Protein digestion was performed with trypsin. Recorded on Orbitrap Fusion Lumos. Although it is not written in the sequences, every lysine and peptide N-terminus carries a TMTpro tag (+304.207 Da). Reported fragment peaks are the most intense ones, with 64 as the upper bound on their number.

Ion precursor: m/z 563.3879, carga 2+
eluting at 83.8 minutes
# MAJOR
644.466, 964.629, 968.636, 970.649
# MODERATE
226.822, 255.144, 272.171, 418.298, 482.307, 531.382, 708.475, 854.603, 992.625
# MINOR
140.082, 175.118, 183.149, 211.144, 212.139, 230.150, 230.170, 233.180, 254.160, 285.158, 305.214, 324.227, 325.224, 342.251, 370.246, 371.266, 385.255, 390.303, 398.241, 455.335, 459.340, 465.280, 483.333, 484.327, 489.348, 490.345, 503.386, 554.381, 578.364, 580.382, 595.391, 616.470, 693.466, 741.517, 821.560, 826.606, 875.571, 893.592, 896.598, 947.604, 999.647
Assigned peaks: y1 at 175.12; y2 at 272.17; y3 at 385.26; y4 at 482.31; y5 at 595.39; y6 at 708.48; b1 at 418.30; b2 at 531.38; b3 at 644.47; b4 at 741.52; b5 at 854.60; y2-H2O at 254.16; y2-NH3 at 255.14; y4-NH3 at 465.28; y5-NH3 at 578.36; a1 at 390.30; a2 at 503.39; a3 at 616.47; a5 at 826.61; precursor-H2O²⁺ at 554.38; LLP internal at 324.23; tag ion at 305.21
Candidate: LLLPIPR, 0.99
Calculated monoisotopic mass: 1124.7606 Da | Precursor mass error: +0.6 ppm | Matched intensity: 40% | Bonds covered: 6 of 6 | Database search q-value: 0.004 | Observed mass: 1124.761 Da | Residues whose order the peaks leave open: none